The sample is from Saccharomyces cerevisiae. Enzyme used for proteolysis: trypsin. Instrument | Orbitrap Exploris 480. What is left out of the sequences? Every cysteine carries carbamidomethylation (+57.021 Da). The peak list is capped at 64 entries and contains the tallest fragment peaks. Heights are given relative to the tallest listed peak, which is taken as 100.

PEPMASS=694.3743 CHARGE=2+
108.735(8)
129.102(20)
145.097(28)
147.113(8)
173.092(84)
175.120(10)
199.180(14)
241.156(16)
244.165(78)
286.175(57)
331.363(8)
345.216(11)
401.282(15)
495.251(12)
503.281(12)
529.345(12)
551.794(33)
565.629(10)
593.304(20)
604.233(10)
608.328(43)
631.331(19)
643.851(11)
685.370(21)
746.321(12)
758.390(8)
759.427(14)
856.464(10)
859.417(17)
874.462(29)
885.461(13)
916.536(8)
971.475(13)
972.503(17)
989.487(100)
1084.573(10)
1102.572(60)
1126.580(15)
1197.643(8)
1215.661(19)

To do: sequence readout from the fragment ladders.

Since the precursor at m/z 694.3743 has charge 2+, its neutral mass is 1386.734 Da.

Beginning at water plus a proton (19.018), read the y ions from the C-terminus:
y1 147.113: +128.095 = K
y2 244.165: +97.052 = P
y3 345.216: +101.051 = T
y5 503.281: +158.065 = a gap that could be A + S, or G + T
y6 631.331: +128.050 = Q
y7 759.427: +128.096 = K
y8 874.462: +115.035 = D
y9 989.487: +115.025 = D
y10 1102.572: +113.085 = L/I
y11 1215.661: +113.089 = L/I
The gap from the last y ion to the whole peptide (MH+) is 172.08, which corresponds to a gap that could be A + T

The b series is read from the N-terminus and starts from a proton (1.007):
b2 173.092: +172.085 = a gap that could be A + T
b3 286.175: +113.083 = L/I
b? 885.461: +599.286 = residues not identified by this step
b? 972.503: +87.042 = S

b 972.503 plus y 345.216 differs from the neutral mass plus two protons by 71.03 = A

The steps fix {172.085}LLDDKQSATPK, where a mass stands for residues that they leave open. Mass does not tell L from I, so L stands for either.

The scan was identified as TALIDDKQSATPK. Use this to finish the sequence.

TA accounts for the 172.085 gap (calc. 172.085).
Calculated mass 1386.735 Da; observed 1386.734 Da.

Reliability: almost certain
Matched peaks:
- 147.113: y1 +K
- 244.165: y2 +P
- 345.216: y3 +T
- 503.281: y5 +SA
- 631.331: y6 +Q
- 759.427: y7 +K
- 874.462: y8 +D
- 989.487: y9 +D
- 495.251: y9++
- 1102.572: y10 +I
- 551.794: y10++
- 1215.661: y11 +L
- 608.328: y11++
- 643.851: y12++ +A
- 173.092: b2 +TA
- 286.175: b3 +L
- 885.461: b8
- 972.503: b9 +S
- 129.102: y1-H2O
- 856.464: y8-H2O
- 971.475: y9-H2O
- 1084.573: y10-H2O
- 1197.643: y11-H2O
- 1126.580: b11-H2O
- 145.097: a2
- 685.370: precursor-H2O++